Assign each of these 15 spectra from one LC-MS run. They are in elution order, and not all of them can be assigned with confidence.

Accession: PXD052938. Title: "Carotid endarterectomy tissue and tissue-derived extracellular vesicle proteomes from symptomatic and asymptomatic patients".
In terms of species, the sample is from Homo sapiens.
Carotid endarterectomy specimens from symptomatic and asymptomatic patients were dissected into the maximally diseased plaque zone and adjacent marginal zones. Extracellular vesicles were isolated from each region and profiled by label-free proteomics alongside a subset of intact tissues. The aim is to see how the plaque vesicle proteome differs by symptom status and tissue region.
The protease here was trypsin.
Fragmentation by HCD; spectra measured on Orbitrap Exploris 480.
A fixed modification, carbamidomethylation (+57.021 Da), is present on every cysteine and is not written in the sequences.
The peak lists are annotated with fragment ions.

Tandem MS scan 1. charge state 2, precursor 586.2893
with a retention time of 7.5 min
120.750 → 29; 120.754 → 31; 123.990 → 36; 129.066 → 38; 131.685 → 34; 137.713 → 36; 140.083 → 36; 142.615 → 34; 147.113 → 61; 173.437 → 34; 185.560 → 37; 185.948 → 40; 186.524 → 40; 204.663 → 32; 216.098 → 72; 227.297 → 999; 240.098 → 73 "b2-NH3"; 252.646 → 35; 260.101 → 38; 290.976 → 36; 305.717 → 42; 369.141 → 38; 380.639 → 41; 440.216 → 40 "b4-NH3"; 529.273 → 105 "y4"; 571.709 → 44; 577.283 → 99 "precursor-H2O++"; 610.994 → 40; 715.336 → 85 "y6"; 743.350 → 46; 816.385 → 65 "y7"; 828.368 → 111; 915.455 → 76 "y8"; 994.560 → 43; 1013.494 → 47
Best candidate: QQVTGEPQER
Reliability: 90%
Error: +1.0 ppm; From protein: Alpha-hemoglobin-stabilizing protein (AHSP, Q9NZD4); Location: 54-63; Species: Homo sapiens; Precursor neutral mass: 1170.564 Da

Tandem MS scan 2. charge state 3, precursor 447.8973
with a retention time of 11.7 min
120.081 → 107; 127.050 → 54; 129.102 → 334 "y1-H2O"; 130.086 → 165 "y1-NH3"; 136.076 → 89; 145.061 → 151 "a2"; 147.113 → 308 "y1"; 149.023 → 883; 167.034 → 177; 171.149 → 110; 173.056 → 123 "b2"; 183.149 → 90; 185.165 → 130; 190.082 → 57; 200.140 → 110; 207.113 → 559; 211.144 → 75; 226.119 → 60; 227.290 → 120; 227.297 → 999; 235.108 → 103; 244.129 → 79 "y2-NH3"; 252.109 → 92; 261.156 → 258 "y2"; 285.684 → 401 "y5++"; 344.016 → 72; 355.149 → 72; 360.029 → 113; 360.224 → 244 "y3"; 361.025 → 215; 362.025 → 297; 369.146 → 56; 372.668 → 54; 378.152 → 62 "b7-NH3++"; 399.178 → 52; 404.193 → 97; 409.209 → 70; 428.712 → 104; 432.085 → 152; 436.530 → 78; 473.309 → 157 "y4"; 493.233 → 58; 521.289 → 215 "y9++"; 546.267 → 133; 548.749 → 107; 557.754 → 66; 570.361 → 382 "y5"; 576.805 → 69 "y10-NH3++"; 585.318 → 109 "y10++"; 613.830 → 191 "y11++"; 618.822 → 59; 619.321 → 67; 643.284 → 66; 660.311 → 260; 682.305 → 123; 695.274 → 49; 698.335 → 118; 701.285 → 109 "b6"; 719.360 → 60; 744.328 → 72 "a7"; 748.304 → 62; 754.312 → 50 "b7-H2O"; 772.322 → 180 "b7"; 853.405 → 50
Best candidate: DGQERDAPIVNK
Reliability: 99%
Error: +1.2 ppm; From protein: Fibronectin (FN1, P02751); Location: 1158-1169; Species: Homo sapiens; Precursor neutral mass: 1340.670 Da

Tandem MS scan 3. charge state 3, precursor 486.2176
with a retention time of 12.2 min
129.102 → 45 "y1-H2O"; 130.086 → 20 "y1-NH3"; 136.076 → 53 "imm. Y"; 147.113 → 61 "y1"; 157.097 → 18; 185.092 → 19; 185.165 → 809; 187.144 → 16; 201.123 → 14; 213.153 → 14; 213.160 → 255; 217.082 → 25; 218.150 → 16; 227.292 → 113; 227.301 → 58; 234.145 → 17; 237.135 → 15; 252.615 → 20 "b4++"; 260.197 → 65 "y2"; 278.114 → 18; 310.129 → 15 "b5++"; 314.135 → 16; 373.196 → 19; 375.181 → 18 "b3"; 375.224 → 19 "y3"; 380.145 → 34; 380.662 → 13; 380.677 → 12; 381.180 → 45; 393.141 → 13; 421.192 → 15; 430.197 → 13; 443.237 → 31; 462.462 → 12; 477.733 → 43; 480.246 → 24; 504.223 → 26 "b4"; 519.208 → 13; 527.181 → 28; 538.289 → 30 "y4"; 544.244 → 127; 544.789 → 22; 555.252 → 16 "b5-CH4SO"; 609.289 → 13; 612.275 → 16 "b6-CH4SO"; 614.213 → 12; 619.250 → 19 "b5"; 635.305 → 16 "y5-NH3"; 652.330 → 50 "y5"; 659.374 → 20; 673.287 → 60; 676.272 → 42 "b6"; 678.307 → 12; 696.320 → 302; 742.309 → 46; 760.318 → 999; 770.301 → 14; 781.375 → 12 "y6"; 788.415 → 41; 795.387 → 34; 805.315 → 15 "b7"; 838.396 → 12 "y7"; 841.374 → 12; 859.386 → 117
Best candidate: M[+15.9949]RAEDGENYDIK
Reliability: 90%
Error: +0.7 ppm; From protein: Tubulin-specific chaperone A (TBCA, O75347); Location: 40-51; Species: Homo sapiens; Precursor neutral mass: 1455.631 Da
Another precursor seems to contribute: LVSEYM[+15.9949]SK (2+), giving b2 213.16, y2 234.15, y3 381.18, y4 544.24, y5 673.29, y6 760.32, y7 859.39

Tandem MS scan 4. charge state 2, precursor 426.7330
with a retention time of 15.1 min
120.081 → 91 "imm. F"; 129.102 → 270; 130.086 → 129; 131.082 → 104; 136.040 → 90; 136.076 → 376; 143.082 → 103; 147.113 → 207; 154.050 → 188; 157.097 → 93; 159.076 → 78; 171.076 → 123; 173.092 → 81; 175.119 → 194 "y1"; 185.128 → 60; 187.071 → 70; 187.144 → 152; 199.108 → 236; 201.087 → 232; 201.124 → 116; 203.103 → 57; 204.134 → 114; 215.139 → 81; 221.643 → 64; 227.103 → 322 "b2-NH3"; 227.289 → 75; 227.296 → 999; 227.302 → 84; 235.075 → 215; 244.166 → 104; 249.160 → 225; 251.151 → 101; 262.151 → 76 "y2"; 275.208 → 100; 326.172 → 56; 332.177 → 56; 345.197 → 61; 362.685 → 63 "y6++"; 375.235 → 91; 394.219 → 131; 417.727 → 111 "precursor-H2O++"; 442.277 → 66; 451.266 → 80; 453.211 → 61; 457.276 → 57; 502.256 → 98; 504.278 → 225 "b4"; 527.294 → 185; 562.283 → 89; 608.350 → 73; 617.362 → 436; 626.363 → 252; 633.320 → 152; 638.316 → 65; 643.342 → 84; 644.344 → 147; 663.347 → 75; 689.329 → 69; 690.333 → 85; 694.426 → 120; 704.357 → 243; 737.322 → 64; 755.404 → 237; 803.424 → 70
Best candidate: KDLFSSR
Reliability: 75%
Could also be: LTDYRGK, probability 5%
Precursor neutral mass: 851.451 Da
Another precursor seems to contribute: YLAEVAAGDDKK (3+), giving y1 147.11, y2 275.21, y5 562.28, y6 633.32, y7 704.36, y8 803.42

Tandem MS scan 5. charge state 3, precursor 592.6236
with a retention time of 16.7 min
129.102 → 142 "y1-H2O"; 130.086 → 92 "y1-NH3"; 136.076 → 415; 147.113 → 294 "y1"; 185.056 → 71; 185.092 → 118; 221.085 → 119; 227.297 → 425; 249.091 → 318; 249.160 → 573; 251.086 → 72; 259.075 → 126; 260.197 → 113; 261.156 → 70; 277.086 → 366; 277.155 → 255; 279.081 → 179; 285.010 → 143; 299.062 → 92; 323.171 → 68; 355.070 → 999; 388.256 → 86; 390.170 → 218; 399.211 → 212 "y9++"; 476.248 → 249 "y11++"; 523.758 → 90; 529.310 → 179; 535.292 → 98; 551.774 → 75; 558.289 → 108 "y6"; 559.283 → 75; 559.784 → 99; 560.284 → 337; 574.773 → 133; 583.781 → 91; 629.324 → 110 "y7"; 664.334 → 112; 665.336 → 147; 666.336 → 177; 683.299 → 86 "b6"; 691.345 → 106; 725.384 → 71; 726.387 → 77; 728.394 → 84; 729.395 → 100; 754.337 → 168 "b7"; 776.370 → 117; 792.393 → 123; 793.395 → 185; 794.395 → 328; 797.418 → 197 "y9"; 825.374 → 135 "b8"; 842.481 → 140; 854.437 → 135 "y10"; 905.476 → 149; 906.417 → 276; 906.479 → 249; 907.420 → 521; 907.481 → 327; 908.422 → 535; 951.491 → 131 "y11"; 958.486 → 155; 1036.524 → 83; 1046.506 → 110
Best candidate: APEQEQAAPGPAAGGEAPK
Reliability: 90%
Error: +0.2 ppm; From protein: Brain acid soluble protein 1 (BASP1, P80723); Location: 103-121; Species: Homo sapiens; Precursor neutral mass: 1774.849 Da
Another precursor seems to contribute: M[+15.9949]ELQEM[+15.9949]QLK (2+), giving y2 260.20, b2 277.09, y3 388.26, b3 390.17, y4 535.29, y5 664.33, y6 792.39, y7 905.48

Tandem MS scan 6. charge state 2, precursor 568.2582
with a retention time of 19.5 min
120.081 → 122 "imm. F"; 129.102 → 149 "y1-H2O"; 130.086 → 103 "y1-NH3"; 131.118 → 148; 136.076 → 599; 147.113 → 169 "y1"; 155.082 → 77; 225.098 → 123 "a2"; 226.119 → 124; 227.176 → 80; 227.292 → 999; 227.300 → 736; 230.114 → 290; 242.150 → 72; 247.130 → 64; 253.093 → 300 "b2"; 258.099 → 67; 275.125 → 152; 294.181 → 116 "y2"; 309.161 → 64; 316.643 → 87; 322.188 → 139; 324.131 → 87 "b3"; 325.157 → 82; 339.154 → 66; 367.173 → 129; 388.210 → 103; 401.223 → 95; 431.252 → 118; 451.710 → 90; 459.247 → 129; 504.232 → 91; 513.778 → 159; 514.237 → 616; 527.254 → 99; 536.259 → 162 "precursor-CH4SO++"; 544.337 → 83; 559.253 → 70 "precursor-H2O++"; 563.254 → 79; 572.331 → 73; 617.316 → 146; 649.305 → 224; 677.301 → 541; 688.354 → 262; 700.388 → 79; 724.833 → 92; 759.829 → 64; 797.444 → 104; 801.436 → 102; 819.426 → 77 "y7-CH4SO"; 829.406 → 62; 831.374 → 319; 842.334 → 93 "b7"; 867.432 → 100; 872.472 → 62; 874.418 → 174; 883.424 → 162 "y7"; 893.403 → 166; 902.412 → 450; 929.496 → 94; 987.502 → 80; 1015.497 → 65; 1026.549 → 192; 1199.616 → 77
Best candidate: DHAELM[+15.9949]EFK
Reliability: 90%
Error: +0.3 ppm; From protein: Inositol 1,4,5-triphosphate receptor associated 1 (IRAG1, Q9Y6F6); Location: 642-650; Species: Homo sapiens; Precursor neutral mass: 1134.502 Da

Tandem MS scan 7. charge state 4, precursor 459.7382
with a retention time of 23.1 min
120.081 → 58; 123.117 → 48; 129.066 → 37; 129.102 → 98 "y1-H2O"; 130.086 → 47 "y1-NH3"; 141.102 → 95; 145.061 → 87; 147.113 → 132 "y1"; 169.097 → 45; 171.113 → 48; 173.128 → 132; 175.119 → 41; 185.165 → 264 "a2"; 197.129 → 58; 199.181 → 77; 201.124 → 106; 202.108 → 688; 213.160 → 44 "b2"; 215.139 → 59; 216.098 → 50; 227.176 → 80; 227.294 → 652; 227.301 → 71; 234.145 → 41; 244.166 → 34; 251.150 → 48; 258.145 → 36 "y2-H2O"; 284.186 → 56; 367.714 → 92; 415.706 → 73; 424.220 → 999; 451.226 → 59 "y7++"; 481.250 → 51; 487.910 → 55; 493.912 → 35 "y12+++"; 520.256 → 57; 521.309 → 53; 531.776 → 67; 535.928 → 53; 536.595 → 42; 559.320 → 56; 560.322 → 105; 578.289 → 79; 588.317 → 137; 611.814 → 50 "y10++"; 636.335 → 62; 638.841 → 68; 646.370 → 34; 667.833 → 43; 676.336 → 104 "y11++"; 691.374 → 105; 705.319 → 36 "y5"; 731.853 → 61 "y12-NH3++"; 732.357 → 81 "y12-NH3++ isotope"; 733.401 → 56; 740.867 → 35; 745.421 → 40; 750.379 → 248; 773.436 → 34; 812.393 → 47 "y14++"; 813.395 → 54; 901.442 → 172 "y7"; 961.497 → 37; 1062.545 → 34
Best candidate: VLGSQEALHPVHYEEK
Reliability: 90%
Error: +1.3 ppm; From protein: Amine oxidase [flavin-containing] A (MAOA, P21397); Location: 380-395; Species: Homo sapiens; Precursor neutral mass: 1834.924 Da

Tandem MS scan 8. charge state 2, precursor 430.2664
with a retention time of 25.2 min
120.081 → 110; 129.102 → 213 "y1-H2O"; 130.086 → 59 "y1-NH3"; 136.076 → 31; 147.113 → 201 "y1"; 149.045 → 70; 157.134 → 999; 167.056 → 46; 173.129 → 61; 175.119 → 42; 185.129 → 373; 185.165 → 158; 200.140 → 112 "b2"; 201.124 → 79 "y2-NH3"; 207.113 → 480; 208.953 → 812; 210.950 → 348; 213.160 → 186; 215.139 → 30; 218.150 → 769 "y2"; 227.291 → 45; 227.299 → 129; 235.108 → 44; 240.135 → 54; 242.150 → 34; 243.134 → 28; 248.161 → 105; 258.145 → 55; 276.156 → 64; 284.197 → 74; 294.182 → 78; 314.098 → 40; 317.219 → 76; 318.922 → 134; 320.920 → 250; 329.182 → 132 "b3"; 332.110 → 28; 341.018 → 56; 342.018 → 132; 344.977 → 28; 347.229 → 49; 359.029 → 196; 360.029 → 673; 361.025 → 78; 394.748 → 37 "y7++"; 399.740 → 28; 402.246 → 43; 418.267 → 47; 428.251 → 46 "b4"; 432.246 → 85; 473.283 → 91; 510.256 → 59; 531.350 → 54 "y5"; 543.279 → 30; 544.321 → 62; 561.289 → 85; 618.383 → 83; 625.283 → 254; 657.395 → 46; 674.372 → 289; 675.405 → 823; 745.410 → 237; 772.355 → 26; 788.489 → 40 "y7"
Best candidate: AKEVTIAK
Reliability: 90%
Error: +0.9 ppm; From protein: Histone-lysine N-methyltransferase EHMT1 (EHMT1, Q9H9B1); Location: 637-644; Species: Homo sapiens; Precursor neutral mass: 858.518 Da

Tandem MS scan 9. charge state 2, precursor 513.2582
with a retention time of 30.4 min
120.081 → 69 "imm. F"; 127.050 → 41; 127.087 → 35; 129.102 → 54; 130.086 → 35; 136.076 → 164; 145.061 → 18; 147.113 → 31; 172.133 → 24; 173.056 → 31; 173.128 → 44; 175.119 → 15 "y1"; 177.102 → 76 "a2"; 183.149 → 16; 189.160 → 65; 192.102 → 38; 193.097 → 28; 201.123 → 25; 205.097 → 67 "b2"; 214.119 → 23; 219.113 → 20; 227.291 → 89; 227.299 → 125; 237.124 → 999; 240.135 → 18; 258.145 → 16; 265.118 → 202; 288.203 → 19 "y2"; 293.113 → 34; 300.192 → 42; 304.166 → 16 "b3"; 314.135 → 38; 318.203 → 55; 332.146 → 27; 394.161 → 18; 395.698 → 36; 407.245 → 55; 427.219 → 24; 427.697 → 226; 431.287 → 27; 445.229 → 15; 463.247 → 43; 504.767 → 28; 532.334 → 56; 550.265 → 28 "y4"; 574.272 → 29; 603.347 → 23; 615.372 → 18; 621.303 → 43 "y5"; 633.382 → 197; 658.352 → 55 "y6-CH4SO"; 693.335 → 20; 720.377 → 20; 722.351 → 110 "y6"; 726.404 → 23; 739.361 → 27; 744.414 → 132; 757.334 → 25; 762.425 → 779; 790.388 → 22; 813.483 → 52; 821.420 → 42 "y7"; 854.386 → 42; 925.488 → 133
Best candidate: GFVTADM[+15.9949]IR
Reliability: 90%
Error: +0.7 ppm; From protein: NADH-cytochrome b5 reductase 1 (CYB5R1, Q9UHQ9); Location: 255-263; Species: Homo sapiens; Precursor neutral mass: 1024.502 Da

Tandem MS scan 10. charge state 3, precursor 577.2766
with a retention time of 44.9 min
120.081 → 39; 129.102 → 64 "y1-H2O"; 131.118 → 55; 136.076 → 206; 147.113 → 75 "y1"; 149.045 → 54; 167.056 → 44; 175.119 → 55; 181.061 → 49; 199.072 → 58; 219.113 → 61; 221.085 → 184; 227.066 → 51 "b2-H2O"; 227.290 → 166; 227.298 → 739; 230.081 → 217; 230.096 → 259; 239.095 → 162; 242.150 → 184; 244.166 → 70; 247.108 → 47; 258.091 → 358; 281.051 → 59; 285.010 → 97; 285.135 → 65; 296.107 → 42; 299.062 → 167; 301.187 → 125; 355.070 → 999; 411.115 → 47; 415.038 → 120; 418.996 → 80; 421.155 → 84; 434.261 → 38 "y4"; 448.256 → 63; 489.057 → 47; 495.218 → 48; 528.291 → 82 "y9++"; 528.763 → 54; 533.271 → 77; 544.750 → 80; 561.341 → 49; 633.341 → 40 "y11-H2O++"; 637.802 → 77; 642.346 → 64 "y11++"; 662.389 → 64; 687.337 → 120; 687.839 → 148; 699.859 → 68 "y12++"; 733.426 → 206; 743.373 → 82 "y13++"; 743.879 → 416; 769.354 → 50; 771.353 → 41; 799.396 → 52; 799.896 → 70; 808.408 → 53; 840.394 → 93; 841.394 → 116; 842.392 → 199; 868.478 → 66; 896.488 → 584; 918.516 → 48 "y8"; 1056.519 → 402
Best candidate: EDSDEVHLEELSLSK
Reliability: 90%
Error: +1.5 ppm; From protein: Lymphocyte-specific protein 1 (LSP1, P33241); Location: 128-142; Species: Homo sapiens; Precursor neutral mass: 1728.808 Da

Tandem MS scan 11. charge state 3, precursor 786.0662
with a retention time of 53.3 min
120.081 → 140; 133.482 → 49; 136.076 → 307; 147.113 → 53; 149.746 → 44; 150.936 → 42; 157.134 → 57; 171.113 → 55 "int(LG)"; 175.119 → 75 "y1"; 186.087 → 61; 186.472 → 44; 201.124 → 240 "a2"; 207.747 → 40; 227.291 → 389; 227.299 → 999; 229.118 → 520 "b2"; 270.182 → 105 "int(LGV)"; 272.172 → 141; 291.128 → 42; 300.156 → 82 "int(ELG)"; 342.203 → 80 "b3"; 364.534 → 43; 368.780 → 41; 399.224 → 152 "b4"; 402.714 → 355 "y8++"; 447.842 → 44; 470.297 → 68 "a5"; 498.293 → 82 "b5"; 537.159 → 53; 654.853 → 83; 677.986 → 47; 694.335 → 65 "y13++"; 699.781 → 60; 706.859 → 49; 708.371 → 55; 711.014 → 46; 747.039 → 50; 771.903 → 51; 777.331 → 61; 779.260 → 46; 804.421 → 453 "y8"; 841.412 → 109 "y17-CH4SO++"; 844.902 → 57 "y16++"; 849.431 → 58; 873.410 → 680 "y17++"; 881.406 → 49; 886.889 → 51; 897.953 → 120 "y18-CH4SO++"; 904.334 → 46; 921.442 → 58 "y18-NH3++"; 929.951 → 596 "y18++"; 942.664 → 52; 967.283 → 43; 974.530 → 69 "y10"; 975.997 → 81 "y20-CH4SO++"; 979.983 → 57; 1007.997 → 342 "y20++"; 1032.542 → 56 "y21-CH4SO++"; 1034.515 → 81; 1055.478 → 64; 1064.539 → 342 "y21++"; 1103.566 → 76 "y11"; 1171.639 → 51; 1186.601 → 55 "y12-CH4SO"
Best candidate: VELGVIGDSVHM[+15.9949]EGLPGSSTSIR
Reliability: 99%
Error: +1.2 ppm; From protein: Synemin (SYNM, O15061); Location: 1287-1309; Species: Homo sapiens; Precursor neutral mass: 2355.177 Da

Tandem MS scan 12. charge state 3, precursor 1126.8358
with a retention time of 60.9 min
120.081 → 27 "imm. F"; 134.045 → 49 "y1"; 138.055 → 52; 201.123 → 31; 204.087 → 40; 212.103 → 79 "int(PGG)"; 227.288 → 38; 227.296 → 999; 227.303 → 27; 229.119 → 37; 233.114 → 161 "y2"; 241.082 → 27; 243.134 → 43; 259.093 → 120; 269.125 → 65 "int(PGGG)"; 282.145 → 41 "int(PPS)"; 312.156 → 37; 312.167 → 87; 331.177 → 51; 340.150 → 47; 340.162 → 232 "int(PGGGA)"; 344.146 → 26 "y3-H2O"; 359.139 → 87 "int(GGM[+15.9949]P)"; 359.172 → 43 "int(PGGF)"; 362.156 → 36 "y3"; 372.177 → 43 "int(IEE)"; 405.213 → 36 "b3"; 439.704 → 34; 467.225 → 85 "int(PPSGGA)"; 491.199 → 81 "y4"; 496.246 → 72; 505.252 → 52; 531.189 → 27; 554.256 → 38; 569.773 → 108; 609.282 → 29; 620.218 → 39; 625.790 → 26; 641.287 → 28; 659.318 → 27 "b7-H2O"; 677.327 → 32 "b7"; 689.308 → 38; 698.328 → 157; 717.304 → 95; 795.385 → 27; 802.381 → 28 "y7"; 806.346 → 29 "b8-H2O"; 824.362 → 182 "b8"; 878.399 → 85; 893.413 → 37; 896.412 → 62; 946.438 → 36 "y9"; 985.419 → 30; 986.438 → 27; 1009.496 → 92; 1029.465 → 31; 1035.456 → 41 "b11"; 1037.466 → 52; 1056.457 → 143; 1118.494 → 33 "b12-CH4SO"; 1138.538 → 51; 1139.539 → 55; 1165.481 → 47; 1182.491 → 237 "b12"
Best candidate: LYQSAGGM[+15.9949]PGGM[+15.9949]PGGFPGGGAPPSGGASSGPTIEEVD
Reliability: 90%
Error: +1.2 ppm; From protein: Heat shock cognate 71 kDa protein (HSPA8, P11142); Location: 610-646; Species: Homo sapiens; Precursor neutral mass: 3377.486 Da

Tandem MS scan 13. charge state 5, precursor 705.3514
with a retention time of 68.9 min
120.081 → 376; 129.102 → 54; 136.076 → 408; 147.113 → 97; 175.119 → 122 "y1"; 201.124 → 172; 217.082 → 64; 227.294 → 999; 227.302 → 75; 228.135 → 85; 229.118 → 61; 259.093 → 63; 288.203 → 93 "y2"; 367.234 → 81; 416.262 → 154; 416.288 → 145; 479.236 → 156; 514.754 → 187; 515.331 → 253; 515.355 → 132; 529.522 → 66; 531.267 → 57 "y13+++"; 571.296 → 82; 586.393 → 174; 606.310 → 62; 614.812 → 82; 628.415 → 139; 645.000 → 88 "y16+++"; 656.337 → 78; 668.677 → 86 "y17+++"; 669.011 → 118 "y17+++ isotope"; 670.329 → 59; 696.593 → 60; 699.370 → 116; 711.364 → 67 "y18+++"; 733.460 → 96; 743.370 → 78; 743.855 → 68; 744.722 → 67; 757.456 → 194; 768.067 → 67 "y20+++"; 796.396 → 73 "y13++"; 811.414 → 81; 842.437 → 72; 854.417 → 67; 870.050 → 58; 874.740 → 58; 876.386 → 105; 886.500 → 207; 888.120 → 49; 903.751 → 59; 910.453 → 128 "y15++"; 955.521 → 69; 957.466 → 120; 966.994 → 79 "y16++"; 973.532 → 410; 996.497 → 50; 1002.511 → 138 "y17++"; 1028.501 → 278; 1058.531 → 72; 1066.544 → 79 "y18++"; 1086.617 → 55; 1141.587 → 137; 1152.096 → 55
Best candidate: M[+15.9949]ALIQM[+15.9949]GSVEEAVQALIDLHNHDLGENHHLR
Reliability: 90%
Error: +1.8 ppm; From protein: Polypyrimidine tract-binding protein 1 (PTBP1, P26599); Location: 519-549; Species: Homo sapiens; Precursor neutral mass: 3521.721 Da
Another precursor seems to contribute: RQLEESVDALSEELVQLR (3+), giving y3 416.26, y4 515.33, y5 628.42, b5 656.34, b6 743.37, y6 757.46, b7 842.44, y7 886.50, b8 957.47, y8 973.53, b9 1028.50, y9 1086.62, b10 1141.59

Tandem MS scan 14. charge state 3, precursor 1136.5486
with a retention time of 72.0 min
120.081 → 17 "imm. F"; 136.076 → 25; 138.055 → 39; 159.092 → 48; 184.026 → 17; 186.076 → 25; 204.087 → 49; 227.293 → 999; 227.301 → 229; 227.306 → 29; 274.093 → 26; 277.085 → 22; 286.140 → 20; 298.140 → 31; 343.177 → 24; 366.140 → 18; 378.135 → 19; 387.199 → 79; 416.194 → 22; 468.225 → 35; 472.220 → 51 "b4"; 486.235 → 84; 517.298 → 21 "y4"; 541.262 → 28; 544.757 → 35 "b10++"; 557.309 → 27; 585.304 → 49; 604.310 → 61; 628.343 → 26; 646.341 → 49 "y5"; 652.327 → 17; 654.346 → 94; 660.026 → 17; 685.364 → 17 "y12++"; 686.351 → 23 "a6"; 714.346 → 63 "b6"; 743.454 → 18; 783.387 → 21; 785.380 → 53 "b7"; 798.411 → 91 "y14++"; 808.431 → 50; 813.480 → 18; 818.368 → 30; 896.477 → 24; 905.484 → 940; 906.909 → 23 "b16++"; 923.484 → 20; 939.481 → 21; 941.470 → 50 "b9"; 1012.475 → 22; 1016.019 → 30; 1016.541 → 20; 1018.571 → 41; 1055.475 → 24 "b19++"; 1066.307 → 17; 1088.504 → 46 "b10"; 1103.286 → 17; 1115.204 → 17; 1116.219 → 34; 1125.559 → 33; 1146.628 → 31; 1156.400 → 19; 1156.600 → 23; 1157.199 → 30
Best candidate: AERDELAGVM[+15.9949]IFSTM[+15.9949]EPEAPDLDLVEIEQK
Reliability: 90%
Error: +2.3 ppm; From protein: Sorting nexin-9 (SNX9, Q9Y5X1); Location: 369-398; Species: Homo sapiens; Precursor neutral mass: 3406.624 Da

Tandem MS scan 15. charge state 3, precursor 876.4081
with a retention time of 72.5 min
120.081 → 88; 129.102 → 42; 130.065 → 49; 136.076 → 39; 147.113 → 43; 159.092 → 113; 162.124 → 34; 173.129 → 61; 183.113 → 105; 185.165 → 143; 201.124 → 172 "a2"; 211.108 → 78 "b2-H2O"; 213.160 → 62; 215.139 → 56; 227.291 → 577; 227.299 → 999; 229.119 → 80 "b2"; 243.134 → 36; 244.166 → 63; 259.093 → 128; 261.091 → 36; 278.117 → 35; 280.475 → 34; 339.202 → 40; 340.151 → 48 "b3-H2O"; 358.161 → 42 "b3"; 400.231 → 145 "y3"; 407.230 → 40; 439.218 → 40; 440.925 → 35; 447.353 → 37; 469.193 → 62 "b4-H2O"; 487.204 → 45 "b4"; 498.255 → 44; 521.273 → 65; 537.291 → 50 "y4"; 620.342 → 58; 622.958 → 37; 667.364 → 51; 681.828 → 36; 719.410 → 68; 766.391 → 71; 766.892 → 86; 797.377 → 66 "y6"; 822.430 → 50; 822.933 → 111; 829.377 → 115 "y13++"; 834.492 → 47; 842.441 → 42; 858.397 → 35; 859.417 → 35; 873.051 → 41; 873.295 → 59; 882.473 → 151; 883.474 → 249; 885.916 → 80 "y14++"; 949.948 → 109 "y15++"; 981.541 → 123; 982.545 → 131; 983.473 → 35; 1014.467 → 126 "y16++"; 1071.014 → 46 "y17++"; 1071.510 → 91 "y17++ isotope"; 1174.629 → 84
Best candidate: EVEELEQLTQQLM[+15.9949]QDMEHPQR
Reliability: 98%
Error: +0.8 ppm; From protein: Zyxin (ZYX, Q15942); Location: 355-375; Species: Homo sapiens; Precursor neutral mass: 2626.202 Da